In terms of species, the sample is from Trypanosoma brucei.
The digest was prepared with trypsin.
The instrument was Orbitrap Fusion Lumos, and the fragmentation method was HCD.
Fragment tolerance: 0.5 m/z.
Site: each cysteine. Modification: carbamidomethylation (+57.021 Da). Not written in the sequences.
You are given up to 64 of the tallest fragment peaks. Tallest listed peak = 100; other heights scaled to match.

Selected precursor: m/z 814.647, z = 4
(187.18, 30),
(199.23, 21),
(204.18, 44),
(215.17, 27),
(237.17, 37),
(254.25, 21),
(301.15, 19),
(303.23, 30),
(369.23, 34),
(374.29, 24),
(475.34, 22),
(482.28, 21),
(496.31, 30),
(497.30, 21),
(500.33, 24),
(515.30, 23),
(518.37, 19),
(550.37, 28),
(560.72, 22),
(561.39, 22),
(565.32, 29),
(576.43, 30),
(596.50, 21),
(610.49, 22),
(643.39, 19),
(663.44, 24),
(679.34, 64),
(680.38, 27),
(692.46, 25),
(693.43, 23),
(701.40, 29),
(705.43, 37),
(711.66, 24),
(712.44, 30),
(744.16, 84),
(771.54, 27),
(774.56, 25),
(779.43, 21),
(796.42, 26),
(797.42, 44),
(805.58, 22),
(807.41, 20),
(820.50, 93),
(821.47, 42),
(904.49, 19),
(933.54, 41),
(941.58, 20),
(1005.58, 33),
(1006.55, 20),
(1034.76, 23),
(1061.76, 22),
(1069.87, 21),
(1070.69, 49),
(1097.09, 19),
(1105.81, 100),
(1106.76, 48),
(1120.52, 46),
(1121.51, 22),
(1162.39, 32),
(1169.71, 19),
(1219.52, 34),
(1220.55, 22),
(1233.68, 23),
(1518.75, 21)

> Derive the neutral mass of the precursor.
Subtract 1.00728 from the m/z and multiply the result by 4: 3254.559 Da.

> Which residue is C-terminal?
That is lysine (K).

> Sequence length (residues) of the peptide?
30 residues long.

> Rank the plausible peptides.
TYYHNPNDDVLADPVHDTAALIDETTAVGK
Certainty: 99%
Also possible: n/a

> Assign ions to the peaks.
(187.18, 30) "unknown",
(199.23, 21) "unknown",
(204.18, 44) "y2",
(215.17, 27) "unknown",
(237.17, 37) "a2",
(254.25, 21) "unknown",
(301.15, 19) "unknown",
(303.23, 30) "y3",
(369.23, 34) "unknown",
(374.29, 24) "y4",
(475.34, 22) "y5",
(482.28, 21) "unknown",
(496.31, 30) "unknown",
(497.30, 21) "unknown",
(500.33, 24) "unknown",
(515.30, 23) "unknown",
(518.37, 19) "unknown",
(550.37, 28) "unknown",
(560.72, 22) "b9(2+)",
(561.39, 22) "unknown",
(565.32, 29) "b4",
(576.43, 30) "y6",
(596.50, 21) "unknown",
(610.49, 22) "b10(2+)",
(643.39, 19) "unknown",
(663.44, 24) "unknown",
(679.34, 64) "b5",
(680.38, 27) "b5 iso1",
(692.46, 25) "unknown",
(693.43, 23) "unknown",
(701.40, 29) "unknown",
(705.43, 37) "y7",
(711.66, 24) "unknown",
(712.44, 30) "unknown",
(744.16, 84) "unknown",
(771.54, 27) "y15(2+)",
(774.56, 25) "unknown",
(779.43, 21) "unknown",
(796.42, 26) "unknown",
(797.42, 44) "unknown",
(805.58, 22) "unknown",
(807.41, 20) "unknown",
(820.50, 93) "y8",
(821.47, 42) "y8 iso1",
(904.49, 19) "unknown",
(933.54, 41) "y9",
(941.58, 20) "unknown",
(1005.58, 33) "b8",
(1006.55, 20) "b8 iso1",
(1034.76, 23) "b18(2+)",
(1061.76, 22) "unknown",
(1069.87, 21) "b19(2+)",
(1070.69, 49) "unknown",
(1097.09, 19) "unknown",
(1105.81, 100) "b20(2+)",
(1106.76, 48) "unknown",
(1120.52, 46) "b9",
(1121.51, 22) "b9 iso1",
(1162.39, 32) "b21(2+)",
(1169.71, 19) "unknown",
(1219.52, 34) "b10",
(1220.55, 22) "b10 iso1",
(1233.68, 23) "unknown",
(1518.75, 21) "b13"

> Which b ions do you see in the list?
b4, b5, b8, b9, b10, b13, b18, b19, b20 and b21.

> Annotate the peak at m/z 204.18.
m/z 204.18 is y2: the last 2 residues (GK), charge 1+.

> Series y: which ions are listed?
y2, y3, y4, y5, y6, y7, y8, y9 and y15.

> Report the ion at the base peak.
m/z 1105.81, ion b20(2+), the first 20 residues (TYYHNPNDDVLADPVHDTAA), charge 2+.